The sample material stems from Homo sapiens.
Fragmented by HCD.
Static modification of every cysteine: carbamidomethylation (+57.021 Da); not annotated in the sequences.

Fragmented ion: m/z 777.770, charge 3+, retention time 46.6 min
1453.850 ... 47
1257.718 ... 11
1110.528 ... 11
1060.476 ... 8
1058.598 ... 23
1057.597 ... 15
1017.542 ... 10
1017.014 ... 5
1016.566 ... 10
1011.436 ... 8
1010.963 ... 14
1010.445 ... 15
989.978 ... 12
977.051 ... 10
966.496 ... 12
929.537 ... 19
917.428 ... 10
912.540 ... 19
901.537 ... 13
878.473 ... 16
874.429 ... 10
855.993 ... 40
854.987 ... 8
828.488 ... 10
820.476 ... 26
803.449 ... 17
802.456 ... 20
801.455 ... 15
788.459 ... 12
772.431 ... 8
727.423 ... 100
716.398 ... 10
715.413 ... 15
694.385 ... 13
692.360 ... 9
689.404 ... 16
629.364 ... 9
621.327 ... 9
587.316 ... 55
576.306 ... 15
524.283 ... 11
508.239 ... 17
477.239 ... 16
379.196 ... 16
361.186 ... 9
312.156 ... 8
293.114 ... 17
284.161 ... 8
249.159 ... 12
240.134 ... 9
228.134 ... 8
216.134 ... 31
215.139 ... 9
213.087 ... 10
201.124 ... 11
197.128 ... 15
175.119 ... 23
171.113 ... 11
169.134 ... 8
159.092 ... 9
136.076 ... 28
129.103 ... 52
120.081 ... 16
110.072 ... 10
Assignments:
y1: 175.119
y5: 587.316
y6: 715.413
y7: 828.488
y8: 929.537
y9: 1057.597
y11: 1257.718
y11 2+: 629.364
y13: 1453.850
y13 2+: 727.423
y15 2+: 820.476
y16 2+: 855.993
y17 2+: 912.540
y18 2+: 977.051
y19 2+: 1058.598
b2: 216.134
b3: 379.196
b4: 508.239
b5: 621.327
b6: 692.360
b8: 878.473
b3-H2O: 361.186
int VP-CO: 169.134
int VP: 197.128
int SL: 201.124
int TL: 215.139
int SVP: 284.161
int YE: 293.114
int YEIA: 477.239
Y immonium: 136.076
Sequences that fit: {"SKYEIASVPVSLQTLKPVTDR": "99%"}
Intensity explained: 60%
Bond coverage: 13 of 20
Taxon: Homo sapiens
Neutral mass: 2330.288 Da
Residues the ladder does not order: S1-K2, S7-V8, P9-V10, S11-L12, P17-D20